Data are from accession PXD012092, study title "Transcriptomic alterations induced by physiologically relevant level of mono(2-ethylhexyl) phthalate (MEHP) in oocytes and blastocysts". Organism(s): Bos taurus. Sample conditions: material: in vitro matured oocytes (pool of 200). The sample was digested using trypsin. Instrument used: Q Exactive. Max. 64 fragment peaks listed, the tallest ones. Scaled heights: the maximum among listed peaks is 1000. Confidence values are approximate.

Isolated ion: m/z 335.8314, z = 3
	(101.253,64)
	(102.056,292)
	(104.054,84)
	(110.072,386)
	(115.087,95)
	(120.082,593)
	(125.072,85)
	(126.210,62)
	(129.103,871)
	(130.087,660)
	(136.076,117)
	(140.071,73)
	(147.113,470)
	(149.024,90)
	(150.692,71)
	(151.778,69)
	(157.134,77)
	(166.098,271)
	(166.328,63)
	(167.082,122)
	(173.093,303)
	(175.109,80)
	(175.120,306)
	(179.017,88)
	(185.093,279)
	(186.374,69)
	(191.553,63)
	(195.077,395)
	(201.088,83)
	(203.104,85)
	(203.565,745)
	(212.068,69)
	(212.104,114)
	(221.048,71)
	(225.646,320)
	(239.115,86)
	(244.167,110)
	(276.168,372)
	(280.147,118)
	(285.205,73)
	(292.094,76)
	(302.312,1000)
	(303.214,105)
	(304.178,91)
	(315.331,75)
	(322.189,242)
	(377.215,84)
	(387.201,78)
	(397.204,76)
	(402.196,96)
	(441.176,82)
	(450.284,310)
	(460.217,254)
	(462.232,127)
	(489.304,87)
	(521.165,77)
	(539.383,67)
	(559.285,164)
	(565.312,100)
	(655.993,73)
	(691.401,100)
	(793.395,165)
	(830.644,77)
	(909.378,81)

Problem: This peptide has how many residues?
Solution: Number of residues: 8.

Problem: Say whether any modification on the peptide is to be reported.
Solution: Modifications to report: none.

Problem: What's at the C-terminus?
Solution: Lysine (K).

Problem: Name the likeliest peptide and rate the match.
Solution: DPNNDFRK [secure, 99%]

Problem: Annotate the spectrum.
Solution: 120.082 Imm-F | 129.103 y1-H2O | 130.087 y1-NH3 | 147.113 y1 | 185.093 a2 | 195.077 b2-H2O | 225.646 y3++ | 285.205 y2-H2O | 303.214 y2 | 397.204 y6++ | 441.176 b4 | 450.284 y3 | 565.312 y4 | 793.395 y6

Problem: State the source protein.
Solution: Thioredoxin domain-containing protein 17 (TXNDC17, A0AAA9T355), residues 79 to 86 (shared; other genes: 1).